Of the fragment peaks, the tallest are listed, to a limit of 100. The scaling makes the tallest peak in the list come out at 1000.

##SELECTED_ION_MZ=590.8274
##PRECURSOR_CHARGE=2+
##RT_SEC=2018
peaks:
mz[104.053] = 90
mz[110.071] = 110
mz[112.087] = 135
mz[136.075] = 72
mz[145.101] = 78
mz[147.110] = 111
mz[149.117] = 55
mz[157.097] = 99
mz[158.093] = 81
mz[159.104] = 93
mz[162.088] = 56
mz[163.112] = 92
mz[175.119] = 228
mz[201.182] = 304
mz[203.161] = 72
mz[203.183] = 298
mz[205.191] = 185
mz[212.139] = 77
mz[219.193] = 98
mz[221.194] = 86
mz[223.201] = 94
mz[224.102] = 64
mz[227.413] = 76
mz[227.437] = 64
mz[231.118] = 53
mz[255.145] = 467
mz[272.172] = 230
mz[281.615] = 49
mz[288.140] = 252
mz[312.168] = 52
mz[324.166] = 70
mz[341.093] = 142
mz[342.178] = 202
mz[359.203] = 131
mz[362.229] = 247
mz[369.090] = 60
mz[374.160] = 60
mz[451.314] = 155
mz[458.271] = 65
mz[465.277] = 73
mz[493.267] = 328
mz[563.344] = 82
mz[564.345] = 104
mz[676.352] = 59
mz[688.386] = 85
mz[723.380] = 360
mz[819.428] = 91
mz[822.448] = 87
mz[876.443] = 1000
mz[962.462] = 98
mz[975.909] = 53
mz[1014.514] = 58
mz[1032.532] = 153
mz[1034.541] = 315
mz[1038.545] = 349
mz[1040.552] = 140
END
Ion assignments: 104.05 is immonium M, 112.09 is immonium R-17, 158.09 is y1-17, 175.12 is y1, 255.15 is y2-17, 272.17 is y2, 342.18 is y3-17, 359.20 is y3, 362.23 is b1, 458.27 is y4, 465.28 is a2, 493.27 is b2, 564.35 is a3, 688.39 is y6, 723.38 is b4, 819.43 is y7, 822.45 is b5
Likeliest peptide: (itraq8)-GMVMVSPR [99%]
Formula: C43[13C]7H89N14[15N]O13S2; Calculated mass: 1179.6411 Da; Matched intensity: 36%; Source protein: GTP-binding protein 1 (GTPBP1, A0A452EQP5); Position in protein: 476-483; Organism: Capra hircus

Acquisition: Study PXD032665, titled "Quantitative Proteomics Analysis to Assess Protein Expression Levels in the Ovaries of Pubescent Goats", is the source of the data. The sample derives from Capra hircus. Recorded for this sample: strain: Anhui white goat; material: ovary; itraq mix: prepubertal and pubertal ovaries. Digested with trypsin. Instrument | Q Exactive HF.